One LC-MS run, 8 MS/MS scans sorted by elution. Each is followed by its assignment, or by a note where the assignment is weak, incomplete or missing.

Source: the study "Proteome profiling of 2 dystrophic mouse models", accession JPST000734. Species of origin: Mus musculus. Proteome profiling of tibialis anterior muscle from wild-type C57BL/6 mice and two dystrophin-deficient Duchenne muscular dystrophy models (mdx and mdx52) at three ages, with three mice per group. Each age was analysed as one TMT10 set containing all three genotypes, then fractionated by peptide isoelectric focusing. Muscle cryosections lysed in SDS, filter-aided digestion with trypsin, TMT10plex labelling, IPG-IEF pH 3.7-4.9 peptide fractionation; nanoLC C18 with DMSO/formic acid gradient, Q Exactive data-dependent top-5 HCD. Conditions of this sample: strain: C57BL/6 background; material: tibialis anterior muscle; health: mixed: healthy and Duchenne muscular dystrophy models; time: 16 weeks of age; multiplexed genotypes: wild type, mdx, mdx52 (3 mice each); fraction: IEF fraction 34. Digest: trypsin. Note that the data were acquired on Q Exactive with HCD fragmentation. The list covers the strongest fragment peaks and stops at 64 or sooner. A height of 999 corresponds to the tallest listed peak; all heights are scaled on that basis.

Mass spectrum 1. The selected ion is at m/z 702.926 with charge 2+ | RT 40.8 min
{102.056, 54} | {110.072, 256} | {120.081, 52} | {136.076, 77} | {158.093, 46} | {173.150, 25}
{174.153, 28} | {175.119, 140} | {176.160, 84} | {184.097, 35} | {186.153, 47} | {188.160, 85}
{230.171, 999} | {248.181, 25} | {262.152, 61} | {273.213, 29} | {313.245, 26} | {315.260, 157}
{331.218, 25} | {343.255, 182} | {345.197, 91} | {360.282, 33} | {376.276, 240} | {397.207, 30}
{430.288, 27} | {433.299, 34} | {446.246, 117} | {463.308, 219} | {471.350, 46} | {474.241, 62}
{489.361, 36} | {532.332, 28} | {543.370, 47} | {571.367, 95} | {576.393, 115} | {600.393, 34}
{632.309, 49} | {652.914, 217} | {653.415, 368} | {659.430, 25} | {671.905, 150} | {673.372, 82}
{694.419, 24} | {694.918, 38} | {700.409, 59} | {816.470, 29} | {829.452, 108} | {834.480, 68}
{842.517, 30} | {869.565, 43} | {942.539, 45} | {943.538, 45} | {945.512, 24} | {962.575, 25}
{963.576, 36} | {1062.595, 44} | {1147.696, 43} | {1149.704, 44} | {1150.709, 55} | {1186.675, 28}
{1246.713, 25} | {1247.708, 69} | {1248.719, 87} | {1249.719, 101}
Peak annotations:
376.276 y1
463.308 y2
576.393 y3
834.480 y5
1062.595 y6
343.255 b1
571.367 b2
700.409 b3
829.452 b4
942.539 b5
816.470 y5-H2O
315.260 a1
543.370 a2
102.056 imm(E)
230.171 intact tag
943.538 b5+i
Best candidate: [TMT6plex]-LK[Succinyl]EEISK[TMT6plex], very likely, 90%
Chemical formula: C57[13C]8H111N11[15N]2O20; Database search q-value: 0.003; Protein: Stress-70 protein, mitochondrial (Hspa9, P38647); Order taken from the database: none

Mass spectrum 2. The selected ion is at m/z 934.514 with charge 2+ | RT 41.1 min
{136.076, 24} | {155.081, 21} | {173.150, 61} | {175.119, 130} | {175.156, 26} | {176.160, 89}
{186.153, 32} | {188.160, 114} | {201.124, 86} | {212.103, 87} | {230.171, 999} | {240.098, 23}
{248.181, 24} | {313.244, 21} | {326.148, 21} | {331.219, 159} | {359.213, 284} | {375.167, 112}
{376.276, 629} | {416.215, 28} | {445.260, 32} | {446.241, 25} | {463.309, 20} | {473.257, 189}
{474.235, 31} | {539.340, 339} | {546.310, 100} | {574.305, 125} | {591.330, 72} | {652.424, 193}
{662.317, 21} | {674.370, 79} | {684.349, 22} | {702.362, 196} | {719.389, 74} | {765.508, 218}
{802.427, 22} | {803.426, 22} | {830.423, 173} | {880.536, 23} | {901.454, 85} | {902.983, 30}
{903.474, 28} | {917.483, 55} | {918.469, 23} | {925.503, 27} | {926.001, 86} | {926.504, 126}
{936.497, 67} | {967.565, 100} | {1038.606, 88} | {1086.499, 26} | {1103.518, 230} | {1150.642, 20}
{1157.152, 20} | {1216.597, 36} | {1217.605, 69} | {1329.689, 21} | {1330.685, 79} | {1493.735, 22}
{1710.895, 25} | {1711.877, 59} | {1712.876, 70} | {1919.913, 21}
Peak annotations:
376.276 y1
539.340 y2
652.424 y3
765.508 y4
880.536 y5
967.565 y6
1038.606 y7
359.213 b1
473.257 b2
574.305 b3
702.362 b4
830.423 b5
901.454 b6
1103.518 b8
1216.597 b9
1329.689 b10
684.349 b4-H2O
1086.499 b8-NH3
331.219 a1
445.260 a2
546.310 a3
674.370 a4
802.427 a5
925.503 parent-H2O(2+)
926.001 parent-NH3(2+)
136.076 imm(Y)
230.171 intact tag
803.426 a5+i
926.504 parent-NH3(2+)+i
Best candidate: [TMT6plex]-Q[Deamidated]NTQQASDILYK[TMT6plex], very likely, 95%
Chemical formula: C76[13C]8H136N18[15N]2O27; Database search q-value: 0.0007; Protein: Nebulin (Neb, A0A571BF58); Order taken from the database: none

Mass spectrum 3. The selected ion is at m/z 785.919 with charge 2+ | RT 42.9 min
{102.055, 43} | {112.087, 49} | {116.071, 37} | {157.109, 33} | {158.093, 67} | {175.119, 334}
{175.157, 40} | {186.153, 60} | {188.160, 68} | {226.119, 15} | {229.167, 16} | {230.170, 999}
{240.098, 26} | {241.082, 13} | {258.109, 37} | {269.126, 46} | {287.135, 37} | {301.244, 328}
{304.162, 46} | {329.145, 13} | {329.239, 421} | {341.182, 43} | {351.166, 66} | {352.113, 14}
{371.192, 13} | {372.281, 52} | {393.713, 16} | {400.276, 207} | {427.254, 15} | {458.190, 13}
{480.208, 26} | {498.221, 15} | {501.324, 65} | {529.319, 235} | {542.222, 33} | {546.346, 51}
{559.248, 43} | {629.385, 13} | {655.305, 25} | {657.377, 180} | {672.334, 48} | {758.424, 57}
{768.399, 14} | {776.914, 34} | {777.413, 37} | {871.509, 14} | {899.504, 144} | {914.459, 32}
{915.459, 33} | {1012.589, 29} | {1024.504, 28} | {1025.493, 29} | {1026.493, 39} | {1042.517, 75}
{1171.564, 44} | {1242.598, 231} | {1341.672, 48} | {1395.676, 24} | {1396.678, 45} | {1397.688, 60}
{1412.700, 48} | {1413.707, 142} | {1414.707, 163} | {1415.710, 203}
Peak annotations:
175.119 y1
304.162 y2
559.248 y5
672.334 y6
914.459 y8
1042.517 y9
1171.564 y10
1242.598 y11
329.239 b1
400.276 b2
529.319 b3
657.377 b4
899.504 b6
1012.589 b7
157.109 y1-H2O
158.093 y1-NH3
287.135 y2-NH3
542.222 y5-NH3
655.305 y6-NH3
1024.504 y9-H2O
1025.493 y9-NH3
301.244 a1
372.281 a2
501.324 a3
629.385 a4
871.509 a6
776.914 parent-H2O(2+)
240.098 internal EQ-H2O
258.109 internal EQ
329.145 internal AEQ
371.192 internal QEL
458.190 internal AEQE
102.055 imm(E)
112.087 imm(R-NH3)
230.170 intact tag
777.413 parent-H2O(2+)+i
915.459 y8+i
Best candidate: [TMT6plex]-VAEQELLD[Dehydrated]ASER, likely, 65%; or [TMT6plex]-VAEQELLDAS[Dehydrated]ER, long shot, 25%
Protein: Myosin-4 (Myh4, Q5SX39)

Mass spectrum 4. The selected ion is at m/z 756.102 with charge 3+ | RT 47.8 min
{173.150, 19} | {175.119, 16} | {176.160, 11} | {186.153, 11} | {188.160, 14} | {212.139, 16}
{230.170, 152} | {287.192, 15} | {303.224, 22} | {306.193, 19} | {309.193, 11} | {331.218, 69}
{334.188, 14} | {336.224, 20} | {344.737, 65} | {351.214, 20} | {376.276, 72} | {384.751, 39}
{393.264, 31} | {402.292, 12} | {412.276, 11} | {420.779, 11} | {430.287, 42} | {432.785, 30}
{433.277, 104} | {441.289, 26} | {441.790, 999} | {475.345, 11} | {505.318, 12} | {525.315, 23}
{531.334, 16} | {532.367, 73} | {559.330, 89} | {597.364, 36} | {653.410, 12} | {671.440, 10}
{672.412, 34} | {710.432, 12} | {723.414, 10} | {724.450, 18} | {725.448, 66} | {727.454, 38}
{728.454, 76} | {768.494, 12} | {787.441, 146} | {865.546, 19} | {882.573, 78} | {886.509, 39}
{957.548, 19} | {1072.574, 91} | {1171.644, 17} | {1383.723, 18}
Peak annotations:
376.276 y1
475.345 y2
532.367 y3
344.737 y4(2+)
393.264 y5(2+)
882.573 y6
441.790 y6(2+)
597.364 y9(2+)
331.218 b1
430.287 b2
559.330 b3
672.412 b4
787.441 b5
886.509 b6
957.548 b7
1072.574 b8
1171.644 b9
1383.723 b11
671.440 y4-NH3
336.224 y4-NH3(2+)
768.494 y5-NH3
384.751 y5-NH3(2+)
865.546 y6-NH3
433.277 y6-NH3(2+)
412.276 b2-H2O
303.224 a1
402.292 a2
531.334 a3
351.214 internal PPR
230.170 intact tag
Best candidate: [TMT6plex]-TVELDVADVPDPPRGVK[TMT6plex] picked at isotope +1, near certain, 99%
Chemical formula: C95[13C]8H171N23[15N]2O31; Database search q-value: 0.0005; Protein: Titin (Ttn, A2ASS6); Order taken from the database: P10-D11

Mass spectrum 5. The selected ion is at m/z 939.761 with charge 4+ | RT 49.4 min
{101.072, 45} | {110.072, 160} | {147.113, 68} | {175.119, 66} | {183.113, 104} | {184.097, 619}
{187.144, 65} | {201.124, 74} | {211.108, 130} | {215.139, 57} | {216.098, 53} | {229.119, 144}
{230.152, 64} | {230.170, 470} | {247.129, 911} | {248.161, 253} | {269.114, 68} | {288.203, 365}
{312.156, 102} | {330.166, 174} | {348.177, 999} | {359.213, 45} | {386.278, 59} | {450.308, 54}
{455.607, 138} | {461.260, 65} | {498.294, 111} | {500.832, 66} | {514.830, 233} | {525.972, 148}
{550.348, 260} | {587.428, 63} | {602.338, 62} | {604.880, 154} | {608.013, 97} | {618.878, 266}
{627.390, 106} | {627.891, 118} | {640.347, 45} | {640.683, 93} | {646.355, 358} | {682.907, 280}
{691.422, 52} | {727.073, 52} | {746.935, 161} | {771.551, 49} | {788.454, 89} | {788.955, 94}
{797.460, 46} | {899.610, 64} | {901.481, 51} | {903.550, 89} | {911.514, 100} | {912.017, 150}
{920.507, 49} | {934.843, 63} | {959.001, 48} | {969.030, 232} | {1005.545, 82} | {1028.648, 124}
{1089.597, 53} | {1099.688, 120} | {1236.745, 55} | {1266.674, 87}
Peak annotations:
587.428 b1
771.551 b3
386.278 b3(2+)
899.610 b4
450.308 b4(2+)
1028.648 b5
514.830 b5(2+)
1099.688 b6
550.348 b6(2+)
1236.745 b7
618.878 b7(2+)
682.907 b8(2+)
455.607 b8(3+)
746.935 b9(2+)
498.294 b9(3+)
797.460 b10(2+)
911.514 b12(2+)
608.013 b12(3+)
969.030 b13(2+)
646.355 b13(3+)
1089.597 b15(2+)
788.454 b10-H2O(2+)
312.156 internal TLD-H2O
330.166 internal TLD
101.072 imm(Q)
110.072 imm(H)
230.170 intact tag
788.955 b10-H2O(2+)+i
912.017 b12(2+)+i
Best candidate: [TMT6plex]-K[TMT6plex]ALQEAHQQTLDDLQAEEDK[Succinyl]VNTLTK[TMT6plex] picked at isotope +2, toss-up, 40%; or anything else, toss-up, 60%

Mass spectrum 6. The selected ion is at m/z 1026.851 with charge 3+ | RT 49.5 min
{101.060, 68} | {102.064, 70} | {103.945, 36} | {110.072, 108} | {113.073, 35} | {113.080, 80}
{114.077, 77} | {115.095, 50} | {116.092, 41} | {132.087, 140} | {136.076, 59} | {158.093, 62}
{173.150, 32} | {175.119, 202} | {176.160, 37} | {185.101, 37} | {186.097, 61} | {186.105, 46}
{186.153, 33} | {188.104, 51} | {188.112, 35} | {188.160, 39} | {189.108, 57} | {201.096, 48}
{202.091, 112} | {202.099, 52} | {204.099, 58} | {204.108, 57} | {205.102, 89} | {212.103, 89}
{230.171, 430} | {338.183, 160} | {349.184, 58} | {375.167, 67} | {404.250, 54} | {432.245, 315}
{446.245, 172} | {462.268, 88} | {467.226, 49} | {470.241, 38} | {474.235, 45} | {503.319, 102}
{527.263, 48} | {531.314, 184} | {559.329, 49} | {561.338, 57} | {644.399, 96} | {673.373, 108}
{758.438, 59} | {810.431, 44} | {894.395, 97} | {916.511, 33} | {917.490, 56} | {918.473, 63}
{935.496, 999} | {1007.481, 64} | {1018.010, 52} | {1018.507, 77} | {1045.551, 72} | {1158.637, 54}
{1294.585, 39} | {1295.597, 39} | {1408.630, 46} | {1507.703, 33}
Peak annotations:
175.119 y1
338.183 y2
467.226 y3
894.395 y7
1007.481 y8
1294.585 y11
1408.630 y12
158.093 y1-NH3
136.076 imm(Y)
230.171 intact tag
1295.597 y11+i
Best candidate: [TMT6plex]-AN[Deamidated]IAGATDVK[Succinyl]WVLNGTELPNSEEYR picked at isotope +1, long shot, 30%; or anything else, likely, 70%

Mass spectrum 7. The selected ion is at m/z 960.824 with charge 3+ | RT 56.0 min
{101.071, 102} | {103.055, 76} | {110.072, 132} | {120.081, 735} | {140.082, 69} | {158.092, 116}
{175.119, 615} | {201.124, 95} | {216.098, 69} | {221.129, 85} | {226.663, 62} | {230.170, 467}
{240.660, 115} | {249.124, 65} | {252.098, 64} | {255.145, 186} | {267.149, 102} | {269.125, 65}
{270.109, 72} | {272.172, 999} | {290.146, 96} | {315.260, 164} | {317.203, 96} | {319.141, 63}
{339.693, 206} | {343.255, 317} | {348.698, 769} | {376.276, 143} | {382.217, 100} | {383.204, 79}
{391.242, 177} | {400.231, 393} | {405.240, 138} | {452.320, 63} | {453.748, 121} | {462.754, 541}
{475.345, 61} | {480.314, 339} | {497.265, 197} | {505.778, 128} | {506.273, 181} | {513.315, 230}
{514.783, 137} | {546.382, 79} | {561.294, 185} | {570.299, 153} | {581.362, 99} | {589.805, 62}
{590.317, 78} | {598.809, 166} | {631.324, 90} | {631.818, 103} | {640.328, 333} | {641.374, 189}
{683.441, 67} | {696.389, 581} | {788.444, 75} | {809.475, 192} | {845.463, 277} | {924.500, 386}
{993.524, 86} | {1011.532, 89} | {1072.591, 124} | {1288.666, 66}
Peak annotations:
175.119 y1
272.172 y2
400.231 y3
513.315 y4
641.374 y5
788.444 y6
845.463 y7
1072.591 y9
1288.666 y11
343.255 b1
480.314 b2
240.660 b2(2+)
581.362 b3
696.389 b4
348.698 b4(2+)
809.475 b5
405.240 b5(2+)
924.500 b6
462.754 b6(2+)
1011.532 b7
506.273 b7(2+)
570.299 b8(2+)
598.809 b9(2+)
158.092 y1-NH3
255.145 y2-NH3
382.217 y3-H2O
383.204 y3-NH3
339.693 b4-H2O(2+)
453.748 b6-H2O(2+)
993.524 b7-H2O
497.265 b7-H2O(2+)
561.294 b8-H2O(2+)
589.805 b9-H2O(2+)
640.328 b10-H2O(2+)
315.260 a1
452.320 a2
216.098 internal SQ
221.129 internal TF-CO
249.124 internal TF
319.141 internal NGF
101.071 imm(Q)
110.072 imm(H)
120.081 imm(F)
230.170 intact tag
Best candidate: [TMT6plex]-IHTDIDSQGTFFTDLNGFQIQPR picked at isotope +1, near certain, 99%
Chemical formula: C126[13C]4H196N33[15N]O40; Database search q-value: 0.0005; Protein: Alpha-mannosidase 2x (Man2a2, Q8BRK9); Order taken from the database: T10-F12, T13-D14, L15-N16

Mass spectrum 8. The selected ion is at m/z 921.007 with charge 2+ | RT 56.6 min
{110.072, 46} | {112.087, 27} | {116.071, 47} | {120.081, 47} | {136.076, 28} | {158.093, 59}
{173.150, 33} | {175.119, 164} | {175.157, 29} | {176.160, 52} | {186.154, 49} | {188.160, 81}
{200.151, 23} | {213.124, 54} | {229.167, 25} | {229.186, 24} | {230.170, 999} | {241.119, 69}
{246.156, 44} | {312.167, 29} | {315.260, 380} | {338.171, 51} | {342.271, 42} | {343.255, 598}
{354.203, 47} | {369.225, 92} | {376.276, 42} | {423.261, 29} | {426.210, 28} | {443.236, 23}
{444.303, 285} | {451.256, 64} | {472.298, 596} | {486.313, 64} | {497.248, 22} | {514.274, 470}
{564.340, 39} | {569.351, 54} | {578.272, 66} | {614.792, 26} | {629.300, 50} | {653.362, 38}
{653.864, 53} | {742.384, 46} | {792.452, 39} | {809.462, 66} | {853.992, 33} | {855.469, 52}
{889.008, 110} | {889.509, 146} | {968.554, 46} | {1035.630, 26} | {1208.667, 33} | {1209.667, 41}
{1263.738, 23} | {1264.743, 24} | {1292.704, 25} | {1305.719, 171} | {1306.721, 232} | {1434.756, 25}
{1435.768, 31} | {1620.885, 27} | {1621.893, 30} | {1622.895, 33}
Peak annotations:
175.119 y1
246.156 y2
578.272 y5
343.255 b1
472.298 b2
569.351 b3
809.462 b5
1035.630 b7
1263.738 b9
158.093 y1-NH3
443.236 y4-CH4SO
514.274 y5-CH4SO
629.300 y6-CH4SO
742.384 y7-CH4SO
855.469 y8-CH4SO
968.554 y9-CH4SO
1208.667 y11-CH4SO
1305.719 y12-CH4SO
1434.756 y13-CH4SO
315.260 a1
444.303 a2
889.008 parent-CH4SO(2+)
338.171 internal PPE[Methyl]
354.203 internal PE[Methyl]L
451.256 internal PPE[Methyl]L
564.340 internal PPE[Methyl]LI
112.087 imm(R-NH3)
230.170 intact tag
889.509 parent-CH4SO(2+)+i
1209.667 y11-CH4SO+i
1264.743 b9+i
1306.721 y12-CH4SO+i
1435.768 y13-CH4SO+i
Best candidate: [TMT6plex]-LEPPE[Methyl]LILDANM[Oxidation]AR, very likely, 85%; or anything else, long shot, 15%
Chemical formula: C78[13C]4H138N19[15N]O25S; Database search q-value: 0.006; Protein: Titin (Ttn, A2ASS6); Order taken from the database: P4-E5, L8-D9, A10-M12